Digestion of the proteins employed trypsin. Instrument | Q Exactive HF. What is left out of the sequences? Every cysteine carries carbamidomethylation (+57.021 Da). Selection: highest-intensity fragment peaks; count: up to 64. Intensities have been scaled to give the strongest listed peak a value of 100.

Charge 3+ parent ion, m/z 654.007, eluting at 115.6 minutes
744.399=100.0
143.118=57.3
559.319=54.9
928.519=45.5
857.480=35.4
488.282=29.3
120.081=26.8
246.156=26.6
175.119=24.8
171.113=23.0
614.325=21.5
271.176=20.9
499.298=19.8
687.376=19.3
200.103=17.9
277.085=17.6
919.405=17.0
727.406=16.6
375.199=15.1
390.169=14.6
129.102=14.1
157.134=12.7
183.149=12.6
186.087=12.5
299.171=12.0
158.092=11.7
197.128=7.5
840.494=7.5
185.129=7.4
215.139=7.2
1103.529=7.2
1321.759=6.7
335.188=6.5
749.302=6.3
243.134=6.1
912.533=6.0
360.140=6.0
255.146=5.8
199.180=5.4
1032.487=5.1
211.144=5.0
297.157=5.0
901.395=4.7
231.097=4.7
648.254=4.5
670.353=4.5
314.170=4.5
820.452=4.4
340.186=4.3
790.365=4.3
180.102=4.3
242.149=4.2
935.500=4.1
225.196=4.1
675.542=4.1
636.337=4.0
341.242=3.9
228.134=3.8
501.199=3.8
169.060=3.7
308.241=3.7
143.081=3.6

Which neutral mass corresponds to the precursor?
1958.999 Da, found by subtracting 1.00728 from the m/z and multiplying the difference by 3.

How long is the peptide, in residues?
18 residues long.

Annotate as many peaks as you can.
ion	m/z
y(1)	175.119
y(2)	246.156
y(3)	375.199
y(4)	488.282
y(5)	559.319
y(6)	687.376
y(7)	744.399
y(8)	857.480
y(9)	928.519
b(2)	171.113
b(7)	790.365
b(8)	919.405
b(9)	1032.487
b(10)	1103.529
y(1)-NH3	158.092
y(6)-NH3	670.353
y(6)-H2O++	335.188
b(8)-H2O	901.395
a(2)	143.118
int(IA-CO)	157.134
int(IA)	185.129
int(GQ)	186.087
int(IT-H2O)	197.128
int(QA)	200.103
int(IT)	215.139
int(TE)	231.097
int(ALG)	242.149
int(EI)	243.134
int(M(ox)E)	277.085
int(LGQ)	299.171
int(EIA)	314.170
int(TEE)	360.140
int(EIM(ox))	390.169

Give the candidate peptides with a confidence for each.
GITEEIM(ox)EIALGQALEAR
Est. probability: 99%